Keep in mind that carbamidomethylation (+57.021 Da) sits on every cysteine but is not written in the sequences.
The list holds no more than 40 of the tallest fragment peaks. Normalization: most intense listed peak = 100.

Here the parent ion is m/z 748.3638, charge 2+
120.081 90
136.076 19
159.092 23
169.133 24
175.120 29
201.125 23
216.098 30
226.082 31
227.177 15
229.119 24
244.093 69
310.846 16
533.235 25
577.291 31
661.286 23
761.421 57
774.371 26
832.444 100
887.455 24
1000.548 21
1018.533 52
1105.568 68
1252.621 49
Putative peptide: NEFSWAAIAETTR, probability 0.99
Formula: C66H98N18O22
Calculated mass: 1494.7103 Da
Mass error: +1.8 ppm
Matched intensity: 72%
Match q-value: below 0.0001
Assigned peaks: 120.08 imm(F), 159.09 imm(W), 175.12 y1, 216.10 a2, 226.08 b2-H2O, 244.09 b2, 577.29 y5, 761.42 y7, 832.44 y8, 1018.53 y9, 1105.57 y10, 1252.62 y11

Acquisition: Derived from Microbacterium sp. Proteins were separated by SDS-PAGE, gel bands were excised and digested with trypsin, and peptides were analysed by nanoLC-MS/MS with a 180-min gradient on a Q Exactive HF. Conditions of this sample: strain: HG3. Protein cleavage by trypsin. Run on Q Exactive HF.